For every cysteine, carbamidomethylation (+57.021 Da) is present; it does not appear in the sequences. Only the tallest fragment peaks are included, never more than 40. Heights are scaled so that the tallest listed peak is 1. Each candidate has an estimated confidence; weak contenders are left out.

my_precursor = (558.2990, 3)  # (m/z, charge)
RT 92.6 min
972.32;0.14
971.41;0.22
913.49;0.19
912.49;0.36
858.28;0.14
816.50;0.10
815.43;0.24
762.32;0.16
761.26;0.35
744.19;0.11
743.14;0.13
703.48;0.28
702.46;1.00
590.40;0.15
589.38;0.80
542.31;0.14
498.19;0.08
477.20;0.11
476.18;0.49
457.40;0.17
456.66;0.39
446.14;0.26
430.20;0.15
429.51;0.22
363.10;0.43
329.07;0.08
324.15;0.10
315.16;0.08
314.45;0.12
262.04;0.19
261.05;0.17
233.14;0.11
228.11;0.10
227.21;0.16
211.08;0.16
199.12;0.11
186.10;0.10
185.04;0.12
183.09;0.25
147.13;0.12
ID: MEANLSDPLILITDK
Conf.: 0.99
Other contenders: none
Modifications: none
Chemical formula: C73H125N17O25S
Theoretical neutral mass: 1671.8753 Da
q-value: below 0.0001
Protein match: Chaperonin GroEL (groEL, D6GT67)
Location: 209-223
Annotated peaks: y1 (147.13), b2 (261.05), y2 (262.04), y3 (363.10), b8^2+ (429.51), b4 (446.14), y8^2+ (456.66), y4 (476.18), y4 isotope (477.20), y5 (589.38), y5 isotope (590.40), y6 (702.46), y6 isotope (703.48), b7 (761.26), b7 isotope (762.32), y7 (815.43), y7 isotope (816.50), b8 (858.28), y8 (912.49), y8 isotope (913.49), b9 (971.41), b9 isotope (972.32)

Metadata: Sample source (organism): Filifactor alocis. Plate-grown cells (FAA, anaerobic, 3 days) suspended in PBS, digested with PreOmics iST kit; nano-LC C18 (EASY-Spray) 110 min gradient, Orbitrap Fusion DDA, HCD ion trap MS/MS; pooled reference sample for Progenesis label-free quantification. Conditions of this sample: material: cells; medium: fastidious anaerobe agar; time: 3 days; extract: tryptic digest (PreOmics iST). For digestion, trypsin was used. Instrument and fragmentation method: Orbitrap Fusion, HCD. MS2 resolution: low (0.5 m/z tolerance).